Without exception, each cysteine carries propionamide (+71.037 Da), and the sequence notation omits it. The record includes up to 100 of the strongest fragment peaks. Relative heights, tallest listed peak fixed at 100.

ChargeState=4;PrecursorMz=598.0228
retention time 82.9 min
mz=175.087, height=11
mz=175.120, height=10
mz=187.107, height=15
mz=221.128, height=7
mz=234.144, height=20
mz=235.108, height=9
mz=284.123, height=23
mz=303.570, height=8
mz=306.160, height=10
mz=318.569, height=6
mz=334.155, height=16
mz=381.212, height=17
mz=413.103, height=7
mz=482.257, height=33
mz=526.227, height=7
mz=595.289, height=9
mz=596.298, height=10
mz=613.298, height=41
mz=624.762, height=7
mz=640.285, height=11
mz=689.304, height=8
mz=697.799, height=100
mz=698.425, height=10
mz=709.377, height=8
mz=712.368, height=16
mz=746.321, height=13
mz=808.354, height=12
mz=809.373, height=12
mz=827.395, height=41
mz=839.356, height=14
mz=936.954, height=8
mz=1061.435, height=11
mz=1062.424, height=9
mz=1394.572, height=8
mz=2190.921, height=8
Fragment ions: y2 at 234.14, y3 at 381.21, y4 at 482.26, y5 at 613.30, y6 at 712.37, y7 at 827.40, b2 at 334.16, b6 at 808.35, b8++ at 526.23, b10++ at 640.29, b11 at 1394.57, b11++ at 697.80, b12++ at 746.32, b14++ at 839.36, y5-H2O at 595.29, y7-H2O at 809.37, a2 at 306.16, int FS at 235.11, int DPA at 284.12
Best candidate: FWAHEHWGLDDPADVMTFSK (prob. 99%)
Modified residues: none
Molecular formula: C111H149N27O31S
Calculated mass: 2388.0634 Da
Backbone bonds with an ion: 12 of 19
Taxon: Bos taurus
Residues the ladder does not order: F1-W2, A3-H6, W7-G8, L9-D10, S19-K20

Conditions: Derived from Bos taurus. Sample details: strain: German Holstein; material: kidney cortex and medulla; medium: total mixed ration, 15% crude protein. Protein digestion was performed with trypsin. Spectrometer: Q Exactive HF.